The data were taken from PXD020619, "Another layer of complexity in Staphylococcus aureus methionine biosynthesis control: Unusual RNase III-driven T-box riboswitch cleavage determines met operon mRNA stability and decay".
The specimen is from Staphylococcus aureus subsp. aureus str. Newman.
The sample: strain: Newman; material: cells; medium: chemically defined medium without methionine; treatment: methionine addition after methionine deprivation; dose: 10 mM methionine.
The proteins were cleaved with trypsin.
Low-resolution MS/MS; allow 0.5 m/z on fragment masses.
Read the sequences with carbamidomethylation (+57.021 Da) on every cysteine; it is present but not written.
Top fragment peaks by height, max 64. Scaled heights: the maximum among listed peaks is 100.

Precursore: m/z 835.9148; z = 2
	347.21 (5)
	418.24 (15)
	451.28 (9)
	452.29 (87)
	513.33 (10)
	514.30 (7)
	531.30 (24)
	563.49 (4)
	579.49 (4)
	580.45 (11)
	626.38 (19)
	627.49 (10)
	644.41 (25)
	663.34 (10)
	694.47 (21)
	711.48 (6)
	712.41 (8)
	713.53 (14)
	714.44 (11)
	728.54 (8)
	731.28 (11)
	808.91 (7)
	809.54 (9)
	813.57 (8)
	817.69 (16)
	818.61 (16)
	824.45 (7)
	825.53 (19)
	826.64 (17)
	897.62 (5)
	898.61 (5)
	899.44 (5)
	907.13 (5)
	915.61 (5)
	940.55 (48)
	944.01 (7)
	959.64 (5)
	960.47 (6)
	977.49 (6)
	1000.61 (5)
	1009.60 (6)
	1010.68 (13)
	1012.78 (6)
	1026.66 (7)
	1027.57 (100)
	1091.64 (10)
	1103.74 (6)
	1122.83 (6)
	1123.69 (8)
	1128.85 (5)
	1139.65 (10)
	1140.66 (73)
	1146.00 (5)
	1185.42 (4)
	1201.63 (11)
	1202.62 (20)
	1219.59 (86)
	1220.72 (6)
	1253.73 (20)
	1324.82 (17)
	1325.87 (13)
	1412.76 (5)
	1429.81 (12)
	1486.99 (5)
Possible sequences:
1. NTMAIISDMNQPLGR[Label:13C(6)15N(4)], probability 99%
Calculated mass: 1669.8155 Da; Precursor mass error: -0.3 ppm; Backbone bonds with an ion: 11 of 14; Protein's organism: Staphylococcus aureus; Observed mass: 1669.815 Da
Assigned peaks: 347.21 = b3; 418.24 = b4; 452.29 = y4; 513.33 = b5-H2O; 531.30 = b5; 563.49 = y5-NH3; 580.45 = y5; 626.38 = b6-H2O; 644.41 = b6; 694.47 = y6; 713.53 = b7-H2O; 728.54 = y13(2+); 825.53 = y7; 940.55 = y8; 959.64 = b9-H2O; 960.47 = b9-NH3; 977.49 = b9; 1009.60 = y9-H2O; 1027.57 = y9; 1091.64 = b10; 1123.69 = y10-NH3; 1140.66 = y10; 1201.63 = b11-H2O; 1202.62 = b11-NH3; 1219.59 = b11; 1220.72 = b11 isotope; 1253.73 = y11; 1324.82 = y12; 1325.87 = y12 isotope; 1412.76 = b13-NH3; 1429.81 = b13